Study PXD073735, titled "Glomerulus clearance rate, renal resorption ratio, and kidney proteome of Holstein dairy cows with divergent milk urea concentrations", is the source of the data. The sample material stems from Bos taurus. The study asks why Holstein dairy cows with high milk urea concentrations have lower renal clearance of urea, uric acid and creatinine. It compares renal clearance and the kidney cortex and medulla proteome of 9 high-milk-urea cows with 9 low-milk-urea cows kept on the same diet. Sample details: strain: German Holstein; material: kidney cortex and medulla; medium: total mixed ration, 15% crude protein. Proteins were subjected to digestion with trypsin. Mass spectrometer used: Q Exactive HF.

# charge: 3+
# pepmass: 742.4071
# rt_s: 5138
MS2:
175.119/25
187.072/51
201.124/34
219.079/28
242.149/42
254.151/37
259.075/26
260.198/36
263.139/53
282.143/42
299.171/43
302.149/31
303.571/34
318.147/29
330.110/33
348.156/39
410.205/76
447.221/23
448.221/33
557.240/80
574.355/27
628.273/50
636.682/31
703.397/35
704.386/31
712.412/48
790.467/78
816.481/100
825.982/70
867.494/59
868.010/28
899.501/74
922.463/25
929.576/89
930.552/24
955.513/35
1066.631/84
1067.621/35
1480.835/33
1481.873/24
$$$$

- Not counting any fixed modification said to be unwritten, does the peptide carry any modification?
  Yes, specifically oxidation on M5.

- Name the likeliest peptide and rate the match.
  {"EGLQM[Oxidation]AVGPFLHILESNLLK": "99%"}

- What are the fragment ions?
  187.072 is b2; 219.079 is int. M[Oxidation]A; 242.149 is int. LQ; 254.151 is int. VGP; 260.198 is y2; 282.143 is b3-H2O; 299.171 is int. GLQ; 302.149 is int. GPF; 318.147 is int. M[Oxidation]AV; 410.205 is b4-H2O; 557.240 is b5-H2O; 574.355 is y5; 628.273 is b6-H2O; 703.397 is y6; 712.412 is y12 2+; 790.467 is y14 2+; 816.481 is y7; 825.982 is y15 2+; 899.501 is y16 2+; 929.576 is y8; 1066.631 is y9; 1480.835 is y13